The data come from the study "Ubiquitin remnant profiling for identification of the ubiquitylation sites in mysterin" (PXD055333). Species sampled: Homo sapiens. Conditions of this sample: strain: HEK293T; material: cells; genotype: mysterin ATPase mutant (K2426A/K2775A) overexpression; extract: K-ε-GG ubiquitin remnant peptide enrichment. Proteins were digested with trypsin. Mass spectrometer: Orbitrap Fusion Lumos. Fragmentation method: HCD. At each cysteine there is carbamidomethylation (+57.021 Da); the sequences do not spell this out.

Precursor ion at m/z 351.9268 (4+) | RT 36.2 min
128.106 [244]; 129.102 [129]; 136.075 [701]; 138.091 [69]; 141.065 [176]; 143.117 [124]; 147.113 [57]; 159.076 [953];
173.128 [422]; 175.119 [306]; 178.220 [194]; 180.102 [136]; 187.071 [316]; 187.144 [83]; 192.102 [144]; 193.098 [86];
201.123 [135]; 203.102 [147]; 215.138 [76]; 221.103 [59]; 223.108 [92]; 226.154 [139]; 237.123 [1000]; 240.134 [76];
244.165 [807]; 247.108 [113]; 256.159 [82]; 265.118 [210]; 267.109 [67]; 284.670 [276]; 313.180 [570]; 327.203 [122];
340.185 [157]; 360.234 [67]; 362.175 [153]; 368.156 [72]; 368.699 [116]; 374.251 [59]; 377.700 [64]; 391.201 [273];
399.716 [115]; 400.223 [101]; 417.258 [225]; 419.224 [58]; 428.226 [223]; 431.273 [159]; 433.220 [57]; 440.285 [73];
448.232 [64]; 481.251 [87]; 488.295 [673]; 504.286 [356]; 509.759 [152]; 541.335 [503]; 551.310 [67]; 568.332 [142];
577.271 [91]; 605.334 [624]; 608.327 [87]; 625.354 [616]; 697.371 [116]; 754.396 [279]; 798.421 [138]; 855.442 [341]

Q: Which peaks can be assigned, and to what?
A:
237.123,int. TY-CO
159.076,a2
136.075,Y immonium
488.295,y3
625.354,y4
313.180,y4^2+
173.128,int. VT-CO
855.442,y6
187.071,b2
175.119,y1
754.396,y5
417.258,y2
428.226,y6^2+
265.118,int. TY
509.759,y7^2+
201.123,int. VT
368.699,y5-H2O^2+
247.108,int. TY-H2O
608.327,y4-NH3
368.156,int. TEH
267.109,int. EH
377.700,y5^2+
419.224,y6-H2O^2+

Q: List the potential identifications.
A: DAVTYTEHAK[GG]R
Chance of being right: 0.99

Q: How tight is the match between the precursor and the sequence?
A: We calculate m/z 351.9271, so the error is -0.9 ppm.